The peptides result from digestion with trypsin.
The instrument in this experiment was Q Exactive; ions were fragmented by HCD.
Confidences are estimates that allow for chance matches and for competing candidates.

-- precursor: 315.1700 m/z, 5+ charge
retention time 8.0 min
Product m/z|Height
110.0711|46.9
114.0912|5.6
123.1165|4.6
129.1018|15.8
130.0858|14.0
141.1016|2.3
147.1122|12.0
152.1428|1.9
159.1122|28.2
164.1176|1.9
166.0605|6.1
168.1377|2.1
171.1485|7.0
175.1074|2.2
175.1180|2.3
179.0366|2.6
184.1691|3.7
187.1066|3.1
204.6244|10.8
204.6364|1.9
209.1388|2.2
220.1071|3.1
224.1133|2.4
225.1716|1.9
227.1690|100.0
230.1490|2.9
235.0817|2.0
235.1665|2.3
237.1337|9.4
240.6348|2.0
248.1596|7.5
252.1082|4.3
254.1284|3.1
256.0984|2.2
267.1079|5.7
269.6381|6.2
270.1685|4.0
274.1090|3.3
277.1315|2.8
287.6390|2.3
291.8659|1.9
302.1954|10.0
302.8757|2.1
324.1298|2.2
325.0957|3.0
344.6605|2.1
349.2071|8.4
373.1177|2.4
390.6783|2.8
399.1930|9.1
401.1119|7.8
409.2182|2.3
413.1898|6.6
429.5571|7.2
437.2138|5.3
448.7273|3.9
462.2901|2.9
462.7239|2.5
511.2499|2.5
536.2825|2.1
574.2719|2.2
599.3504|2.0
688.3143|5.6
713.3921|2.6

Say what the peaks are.
immonium H = 110.0711, y1-H2O = 129.1018, y1-NH3 = 130.0858, y1 = 147.1122, a2 = 159.1122, y3(2+) = 175.1074, b2 = 187.1066, y2-H2O = 230.1490, y2 = 248.1596, int(HEG) = 324.1298, y3 = 349.2071, y11(3+) = 429.5571, int(HEGL) = 437.2138, y4 = 462.2901, y5 = 599.3504, y6 = 713.3921

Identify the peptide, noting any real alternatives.
SVVHEGLHNHLTTK, probability 0.99

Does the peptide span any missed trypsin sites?
No missed sites.

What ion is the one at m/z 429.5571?
The ion y11(3+) accounts for m/z 429.5571: the last 11 residues (HEGLHNHLTTK), charge 3+.